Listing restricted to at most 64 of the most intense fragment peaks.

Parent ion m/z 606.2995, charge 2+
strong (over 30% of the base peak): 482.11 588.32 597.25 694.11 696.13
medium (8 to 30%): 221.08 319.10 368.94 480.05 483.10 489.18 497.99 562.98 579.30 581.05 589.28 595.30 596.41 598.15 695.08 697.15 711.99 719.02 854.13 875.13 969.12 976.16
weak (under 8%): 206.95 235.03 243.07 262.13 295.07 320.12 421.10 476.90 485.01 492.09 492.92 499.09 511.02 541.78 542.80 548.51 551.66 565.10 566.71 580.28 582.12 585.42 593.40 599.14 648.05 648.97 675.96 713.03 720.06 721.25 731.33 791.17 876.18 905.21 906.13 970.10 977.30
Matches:
1. ELDGTTLYGSR (0.99)
Modified residues: none; Theoretical neutral mass: 1210.5830 Da; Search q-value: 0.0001; Stretches of unproven order: G4-T5, S10-R11
Assignments: 243.07: b2, 262.13: y2, 319.10: y3, 482.11: y4, 483.10: y4 13C, 497.99: b5-H2O, 499.09: b5-H2O 13C, 541.78: y10²⁺, 595.30: y5, 597.25: precursor-H2O²⁺, 696.13: y6, 697.15: y6 13C, 854.13: y8, 875.13: b8-H2O, 876.18: b8-H2O 13C, 969.12: y9, 970.10: y9 13C

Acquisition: Proteolysis: trypsin. Fragment ions were generated by CID. Fragments were measured at unit resolution, so match them within 0.5 m/z.